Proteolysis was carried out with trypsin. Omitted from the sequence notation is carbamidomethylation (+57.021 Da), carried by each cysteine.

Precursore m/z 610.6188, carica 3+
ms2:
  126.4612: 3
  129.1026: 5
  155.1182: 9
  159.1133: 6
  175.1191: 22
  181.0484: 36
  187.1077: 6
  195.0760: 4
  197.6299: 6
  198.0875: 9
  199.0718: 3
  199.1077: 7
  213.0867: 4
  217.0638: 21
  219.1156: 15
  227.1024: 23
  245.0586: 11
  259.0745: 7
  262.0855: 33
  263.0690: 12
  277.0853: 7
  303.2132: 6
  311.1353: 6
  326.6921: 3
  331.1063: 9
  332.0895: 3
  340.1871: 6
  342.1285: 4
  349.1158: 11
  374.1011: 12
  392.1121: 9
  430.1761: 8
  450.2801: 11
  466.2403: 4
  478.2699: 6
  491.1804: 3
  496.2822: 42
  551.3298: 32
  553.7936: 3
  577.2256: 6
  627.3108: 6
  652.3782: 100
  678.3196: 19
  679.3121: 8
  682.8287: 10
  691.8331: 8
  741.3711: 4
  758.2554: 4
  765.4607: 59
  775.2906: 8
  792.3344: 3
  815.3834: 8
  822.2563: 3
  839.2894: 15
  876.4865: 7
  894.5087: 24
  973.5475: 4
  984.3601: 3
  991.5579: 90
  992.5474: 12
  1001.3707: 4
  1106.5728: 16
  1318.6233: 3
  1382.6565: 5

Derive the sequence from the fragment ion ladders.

With m/z 610.6188 and charge 3+, the precursor has a neutral mass of 1828.835 Da.

For the y series, read from the C-terminus and start from water plus a proton (19.018):
y1 175.1191: +156.1013 = R
y2 303.2132: +128.0941 = K
y3 450.2801: +147.0669 = F
y4 551.3298: +101.0497 = T
y5 652.3782: +101.0484 = T
y6 765.4607: +113.0825 = L/I
y7 894.5087: +129.0480 = E
y8 991.5579: +97.0492 = P
y9 1106.5728: +115.0149 = D
y11 1382.6565: +276.0837 = a gap consistent with E + M(+15.99)
Going from the last y ion to the whole peptide (MH+): 447.19 = a gap that this step does not resolve

b ladder, read from the N-terminal end, beginning with a proton (1.007):
b2 262.0855: +261.0782 = a gap consistent with C(+57.02) + T, or M(+15.99) + N
b3 349.1158: +87.0303 = S
b5 577.2256: +228.1098 = a gap consistent with D + L/I, or E + V, or M + P
b7 839.2894: +262.0638 = a gap consistent with D + M(+15.99), or M + M

Joining the ladders at b 349.1158 and y 1382.6565: 99.08 = V
Joining the ladders at b 577.2256 and y 1382.6565: 129.03 = E
Joining the ladders at b 577.2256 and y 1106.5728: 147.05 = M(+15.99)

Putting the steps together: {261.0782}SVEM[Oxidation]DPELTTFKR. This is not a full sequence. Read L as L or I.

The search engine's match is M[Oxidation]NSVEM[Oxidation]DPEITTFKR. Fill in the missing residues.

261.0782: M[Oxidation]N, 261.078 by calculation
Its calculated mass is 1828.834 Da, and the precursor gives 1828.835.

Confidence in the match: 99%
Identified fragments:
159.1133 int SV-CO
175.1191 y(1)
187.1077 int SV
198.0875 b(2)-CH4SO
199.1077 int PE-CO
213.0867 int DP
227.1024 int PE
245.0586 b(2)-NH3
259.0745 int EM[Oxidation]-H2O
262.0855 b(2)
263.0690 int M[Oxidation]D
277.0853 int EM[Oxidation]
303.2132 y(2)
326.6921 y(5)++
331.1063 b(3)-H2O
332.0895 b(3)-NH3
340.1871 int PEI
342.1285 int DPE
349.1158 b(3)
374.1011 int EM[Oxidation]D-H2O
392.1121 int EM[Oxidation]D
430.1761 b(4)-H2O
450.2801 y(3)
491.1804 int VEM[Oxidation]D
496.2822 y(8)++
551.3298 y(4)
553.7936 y(9)++
577.2256 b(5)
627.3108 y(10)++
652.3782 y(5)
682.8287 y(11)-H2O++
691.8331 y(11)++
741.3711 y(12)++
765.4607 y(6)
775.2906 b(7)-CH4SO
822.2563 b(7)-NH3
839.2894 b(7)
876.4865 y(7)-H2O
894.5087 y(7)
973.5475 y(8)-H2O
991.5579 y(8)
1106.5728 y(9)
1382.6565 y(11)